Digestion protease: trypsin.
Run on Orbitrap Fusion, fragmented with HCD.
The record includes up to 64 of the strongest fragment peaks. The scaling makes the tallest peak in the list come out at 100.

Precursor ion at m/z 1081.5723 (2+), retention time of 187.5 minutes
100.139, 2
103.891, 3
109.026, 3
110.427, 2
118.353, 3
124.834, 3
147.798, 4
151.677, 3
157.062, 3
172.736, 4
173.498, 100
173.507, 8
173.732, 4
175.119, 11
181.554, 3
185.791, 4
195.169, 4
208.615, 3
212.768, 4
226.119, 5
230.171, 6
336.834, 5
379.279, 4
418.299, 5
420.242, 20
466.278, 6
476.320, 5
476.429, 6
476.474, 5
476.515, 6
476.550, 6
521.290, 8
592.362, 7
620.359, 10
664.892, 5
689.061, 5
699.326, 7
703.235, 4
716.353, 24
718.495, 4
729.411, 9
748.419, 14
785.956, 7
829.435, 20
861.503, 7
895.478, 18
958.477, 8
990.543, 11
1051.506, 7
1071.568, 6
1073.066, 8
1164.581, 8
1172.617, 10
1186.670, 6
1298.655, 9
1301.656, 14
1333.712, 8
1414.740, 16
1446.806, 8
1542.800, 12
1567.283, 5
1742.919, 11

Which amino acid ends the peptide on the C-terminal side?
Arginine (R)

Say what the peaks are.
| m/z | ion |
|---|---|
| 175.119 | y_1 |
| 716.353 | y_6 |
| 829.435 | y_7 |
| 958.477 | y_8 |
| 1071.568 | y_9 |
| 1172.617 | y_10 |
| 1301.656 | y_11 |
| 1414.740 | y_12 |
| 1542.800 | y_13 |
| 1742.919 | y_15 |
| 420.242 | b_1 |
| 521.290 | b_2 |
| 620.359 | b_3 |
| 748.419 | b_4 |
| 861.503 | b_5 |
| 990.543 | b_6 |
| 1333.712 | b_9 |
| 1446.806 | b_10 |
| 699.326 | y_6-NH3 |
| 1186.670 | b_8-H2O |
| 592.362 | a_3 |
| 1073.066 | precursor-NH3++ |
| 226.119 | PQ internal |

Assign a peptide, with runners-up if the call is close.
{"(+304.21)-DTVQLETLELPQGC(+57.02)VR": 0.99}

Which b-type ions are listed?
b1, b2, b3, b4, b5, b6, b9 and b10.